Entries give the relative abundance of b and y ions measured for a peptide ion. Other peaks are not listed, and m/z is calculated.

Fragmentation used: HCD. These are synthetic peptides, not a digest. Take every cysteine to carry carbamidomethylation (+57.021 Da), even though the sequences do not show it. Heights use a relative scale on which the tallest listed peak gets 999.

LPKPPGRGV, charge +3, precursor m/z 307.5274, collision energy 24
243.145	10	y5²⁺
291.672	529	y6²⁺
355.719	70	y7²⁺
388.230	30	y4
404.245	210	y8²⁺
485.283	120	y5
582.336	999	y6
710.431	10	y7

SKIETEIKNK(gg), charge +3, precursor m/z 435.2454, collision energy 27
216.134	999	b2
261.156	270	y1
308.692	90	y4²⁺
329.218	330	b3
344.679	140	b6²⁺
375.199	180	y2
423.738	100	y6²⁺
458.261	410	b4
503.294	410	y3
522.290	210	b9²⁺
544.801	80	y8²⁺
616.378	370	y4
688.351	779	b6
745.420	100	y5
801.435	200	b7
846.468	360	y6
929.530	90	b8

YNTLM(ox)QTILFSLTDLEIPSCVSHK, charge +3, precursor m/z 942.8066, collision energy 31
147.113	30	y1
278.114	140	b2
284.172	70	y2
371.204	120	y3
379.161	100	b3
407.697	110	y7²⁺
464.239	40	y8²⁺
492.245	30	b4
630.303	30	y5
639.281	40	b5
717.335	50	y6
767.339	40	b6
814.388	999	y7
868.387	20	b7
927.472	200	y8
981.471	70	b8
1030.540	20	y18²⁺
1056.514	180	y9
1094.555	50	b9
1169.598	80	y10
1224.629	30	y21²⁺
1284.625	100	y11
1385.673	130	y12
1585.789	60	y14
1732.857	30	y15
1845.942	30	y16

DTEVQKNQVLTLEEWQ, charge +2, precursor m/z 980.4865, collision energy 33
147.076	789	y1
217.082	120	b2
333.156	999	y2
346.124	420	b3
445.193	270	b4
462.198	70	y3
472.228	110	b8²⁺
521.762	100	b9²⁺
573.251	110	b5
578.304	50	b10²⁺
591.241	30	y4
628.828	100	b11²⁺
701.346	40	b6
704.325	40	y5
749.891	10	b13²⁺
805.373	30	y6
814.412	30	b14²⁺
815.389	80	b7
907.452	10	b15²⁺
918.457	20	y7
943.448	150	b8
1042.516	120	b9
1155.600	80	b10
1256.648	40	b11
1369.732	10	b12

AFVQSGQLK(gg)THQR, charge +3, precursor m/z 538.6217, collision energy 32
175.119	120	y1
219.113	719	b2
220.622	10	y3²⁺
271.146	20	y4²⁺
303.178	190	y2
318.181	100	b3
392.215	30	y5²⁺
440.236	230	y3
448.757	90	y6²⁺
512.786	50	y7²⁺
533.272	20	b5
541.284	679	y4
584.813	999	y9²⁺
648.842	460	y10²⁺
698.376	759	y11²⁺
771.910	50	y12²⁺
783.422	320	y5
896.506	180	y6
1024.565	30	y7
1081.586	100	y8
1168.618	210	y9

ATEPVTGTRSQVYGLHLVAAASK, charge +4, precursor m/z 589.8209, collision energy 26
147.113	20	y1
173.092	90	b2
234.145	20	y2
302.135	20	b3
398.737	30	y8²⁺
447.256	10	y5
546.325	40	y6
565.322	20	y11²⁺
567.653	10	y16³⁺
586.660	100	y17³⁺
620.343	210	y18³⁺
653.365	90	y19³⁺
659.409	30	y7
685.716	999	y20³⁺
728.731	140	y21³⁺
762.413	20	y22³⁺
796.468	20	y8
879.487	20	y17²⁺
930.010	50	y18²⁺

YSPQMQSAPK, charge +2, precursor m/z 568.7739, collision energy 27
244.166	50	y2
251.103	80	b2
402.235	10	y4
443.726	999	y8²⁺
487.242	70	y9²⁺
530.293	20	y5
661.334	70	y6
789.392	40	y7
886.445	210	y8
973.477	20	y9

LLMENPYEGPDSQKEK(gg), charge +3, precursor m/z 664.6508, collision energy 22
227.175	260	b2
261.156	40	y1
358.216	30	b3
390.198	10	y2
473.235	130	y7²⁺
487.258	30	b4
501.746	150	y8²⁺
518.293	30	y3
566.267	40	y9²⁺
601.301	70	b5
646.352	30	y4
647.799	20	y10²⁺
696.326	260	y11²⁺
698.354	30	b6
733.384	40	y5
753.347	160	y12²⁺
817.868	210	y13²⁺
848.411	20	y6
861.417	30	b7
866.398	20	b15²⁺
883.388	999	y14²⁺
939.931	170	y15²⁺
945.464	50	y7
990.460	40	b8
1002.485	110	y8
1047.482	30	b9
1131.528	40	y9
1391.644	10	y11

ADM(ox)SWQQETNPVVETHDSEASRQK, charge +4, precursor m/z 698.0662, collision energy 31
147.113	75	y1
187.071	86	b2
240.133	64	y6³⁺
275.171	21	y2
334.107	161	b3
421.139	86	b4
518.305	32	y4
528.266	226	y14³⁺
529.255	118	y9²⁺
579.779	118	y10²⁺
589.342	43	y5
607.218	86	b5
644.300	129	y11²⁺
693.834	591	y12²⁺
718.384	21	y6
728.349	64	y19³⁺
735.277	107	b6
743.368	247	y13²⁺
790.375	21	y20³⁺
791.895	999	y14²⁺
805.416	172	y7
848.916	204	y15²⁺
863.335	54	b7
899.440	118	y16²⁺
920.443	140	y8
963.961	64	y17²⁺
992.378	21	b8
1057.502	107	y9
1158.550	97	y10
1287.592	97	y11
1386.661	54	y12

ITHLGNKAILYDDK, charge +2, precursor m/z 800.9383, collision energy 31
147.113	153	y1
262.140	635	y2
352.198	940	b3
377.167	376	y3
465.282	223	b4
474.785	35	b9²⁺
522.303	47	b5
540.230	353	y4
625.343	59	y11²⁺
636.346	59	b6
653.314	388	y5
693.872	999	y12²⁺
727.886	106	b13²⁺
744.396	505	y13²⁺
764.441	129	b7
766.398	188	y6
835.478	176	b8
837.435	235	y7
948.562	317	b9
965.530	59	y8
1061.647	212	b10
1079.573	47	y9
1136.595	799	y10
1224.710	47	b11
1249.679	435	y11
1339.737	71	b12
1386.738	35	y12

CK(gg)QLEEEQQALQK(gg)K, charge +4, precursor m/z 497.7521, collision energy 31
147.113	240	y1
266.121	90	b3²⁺
315.700	90	y4²⁺
322.663	60	b4²⁺
387.184	100	b5²⁺
389.251	559	y2
403.176	200	b2
415.248	40	y6²⁺
451.705	110	b6²⁺
516.227	250	b7²⁺
517.309	699	y3
531.234	509	b3
543.799	50	y8²⁺
580.256	190	b8²⁺
608.320	160	y9²⁺
630.393	999	y4
644.318	410	b4
672.841	50	y10²⁺
679.804	50	b10²⁺
701.430	669	y5
773.361	250	b5
829.489	240	y6
902.404	200	b6
957.548	40	y7
1031.446	130	b7
1159.505	50	b8